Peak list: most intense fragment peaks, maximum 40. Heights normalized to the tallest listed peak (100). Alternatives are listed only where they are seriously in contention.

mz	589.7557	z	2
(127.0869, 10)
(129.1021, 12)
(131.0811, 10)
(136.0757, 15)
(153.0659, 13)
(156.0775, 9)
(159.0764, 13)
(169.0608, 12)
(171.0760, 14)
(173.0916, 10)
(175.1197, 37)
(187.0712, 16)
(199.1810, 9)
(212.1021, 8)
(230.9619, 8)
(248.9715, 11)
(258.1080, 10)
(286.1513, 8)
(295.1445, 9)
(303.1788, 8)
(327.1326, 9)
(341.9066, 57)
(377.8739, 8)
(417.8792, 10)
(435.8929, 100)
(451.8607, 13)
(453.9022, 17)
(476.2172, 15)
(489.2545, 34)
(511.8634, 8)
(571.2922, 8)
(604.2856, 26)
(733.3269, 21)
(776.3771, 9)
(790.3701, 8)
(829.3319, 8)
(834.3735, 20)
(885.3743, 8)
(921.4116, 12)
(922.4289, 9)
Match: EGASTEDWQR
How sure: very strong
Alternative assignments: n/a
Modified residues: none
Molecular formula: C48H71N15O20
Calculated mass: 1177.5000 Da
Precursor error: -2.7 ppm
Explained intensity: 35%
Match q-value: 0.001
Protein: Highwire (PTSG_02092, F2U2L8)
Taxon: Salpingoeca rosetta
Measured neutral mass: 1177.497 Da
Order not fixed by the main ion series: E1-G2
Annotation:
a2+: 159.0764
b2-H2O+: 169.0608
y1+: 175.1197
b2+: 187.0712
b3+: 258.1080
y2-NH3+: 286.1513
y2+: 303.1788
b4-H2O+: 327.1326
y3+: 489.2545
y4+: 604.2856
y5+: 733.3269
y6+: 834.3735
y7+: 921.4116

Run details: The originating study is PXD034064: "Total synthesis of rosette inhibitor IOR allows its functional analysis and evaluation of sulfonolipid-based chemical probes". The digestion used trypsin.